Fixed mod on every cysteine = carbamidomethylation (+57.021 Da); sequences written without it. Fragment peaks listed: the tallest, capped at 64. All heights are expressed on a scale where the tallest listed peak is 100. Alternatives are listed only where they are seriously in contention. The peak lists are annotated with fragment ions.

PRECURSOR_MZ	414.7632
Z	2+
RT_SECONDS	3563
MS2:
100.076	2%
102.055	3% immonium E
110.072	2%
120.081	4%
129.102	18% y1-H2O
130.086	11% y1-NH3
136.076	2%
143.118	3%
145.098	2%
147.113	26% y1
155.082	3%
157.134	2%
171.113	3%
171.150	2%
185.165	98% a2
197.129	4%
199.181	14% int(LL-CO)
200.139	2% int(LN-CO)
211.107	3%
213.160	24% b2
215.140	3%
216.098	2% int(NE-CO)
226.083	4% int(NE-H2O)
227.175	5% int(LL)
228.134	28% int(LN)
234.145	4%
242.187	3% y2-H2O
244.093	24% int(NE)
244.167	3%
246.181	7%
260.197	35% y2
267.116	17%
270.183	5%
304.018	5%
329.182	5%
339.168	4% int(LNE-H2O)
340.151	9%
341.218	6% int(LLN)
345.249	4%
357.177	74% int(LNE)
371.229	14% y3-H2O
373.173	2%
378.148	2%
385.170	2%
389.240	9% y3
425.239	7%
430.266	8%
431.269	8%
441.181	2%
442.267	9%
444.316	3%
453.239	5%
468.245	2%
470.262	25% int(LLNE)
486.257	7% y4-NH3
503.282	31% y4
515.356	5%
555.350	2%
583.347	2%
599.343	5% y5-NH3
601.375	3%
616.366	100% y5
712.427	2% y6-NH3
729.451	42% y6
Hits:
  VLLNEIK [very high]
Modified residues: none | Chemical formula: C38H69N9O11 | Theoretical neutral mass: 827.5117 Da | Precursor error: +0.2 ppm | Matched intensity: 80% | Protein: Diguanylate cyclase (GGDEF) domain protein (HCBAA847_0436, A0AAI8MLB4) | Observed mass: 827.512 Da

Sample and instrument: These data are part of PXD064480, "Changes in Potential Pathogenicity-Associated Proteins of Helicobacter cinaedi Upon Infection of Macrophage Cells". The sample was sourced from Helicobacter cinaedi CCUG 18818 = ATCC BAA-847. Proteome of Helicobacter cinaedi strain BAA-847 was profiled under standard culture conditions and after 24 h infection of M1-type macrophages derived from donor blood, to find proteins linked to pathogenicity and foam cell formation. The sample: strain: ATCC BAA-847. Proteins were cut into peptides with trypsin. The data come from Q Exactive HF.